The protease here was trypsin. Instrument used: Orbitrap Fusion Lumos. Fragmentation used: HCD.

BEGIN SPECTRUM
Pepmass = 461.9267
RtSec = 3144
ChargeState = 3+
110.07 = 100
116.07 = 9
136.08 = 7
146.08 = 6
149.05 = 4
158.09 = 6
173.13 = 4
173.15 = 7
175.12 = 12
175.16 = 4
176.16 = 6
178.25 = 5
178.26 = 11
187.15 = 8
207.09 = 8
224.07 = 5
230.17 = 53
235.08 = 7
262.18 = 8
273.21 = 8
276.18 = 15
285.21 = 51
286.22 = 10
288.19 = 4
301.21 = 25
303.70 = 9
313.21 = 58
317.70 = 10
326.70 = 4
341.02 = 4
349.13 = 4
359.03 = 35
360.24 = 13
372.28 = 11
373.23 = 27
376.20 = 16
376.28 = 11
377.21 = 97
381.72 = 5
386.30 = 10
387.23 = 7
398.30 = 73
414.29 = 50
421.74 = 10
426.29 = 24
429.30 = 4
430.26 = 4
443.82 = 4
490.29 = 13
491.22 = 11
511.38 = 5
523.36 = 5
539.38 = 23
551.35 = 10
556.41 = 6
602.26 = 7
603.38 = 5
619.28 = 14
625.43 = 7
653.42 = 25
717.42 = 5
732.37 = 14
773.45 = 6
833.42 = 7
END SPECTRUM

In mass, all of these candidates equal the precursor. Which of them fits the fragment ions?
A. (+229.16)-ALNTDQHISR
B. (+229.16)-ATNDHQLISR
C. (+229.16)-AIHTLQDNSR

Answer: C
Matched b and y ion counts: 3 for A, 2 for B and 11 for C.

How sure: very strong
Fragment annotation: 110.07 = immonium H; 158.09 = y1-NH3; 175.12 = y1; 230.17 = tag ion; 273.21 = a1; 276.18 = b3++; 301.21 = b1; 317.70 = b4-H2O++; 326.70 = b4++; 376.20 = y3; 386.30 = a2; 414.29 = b2; 491.22 = y4; 523.36 = a3; 551.35 = b3; 602.26 = y5-NH3; 619.28 = y5; 732.37 = y6; 833.42 = y7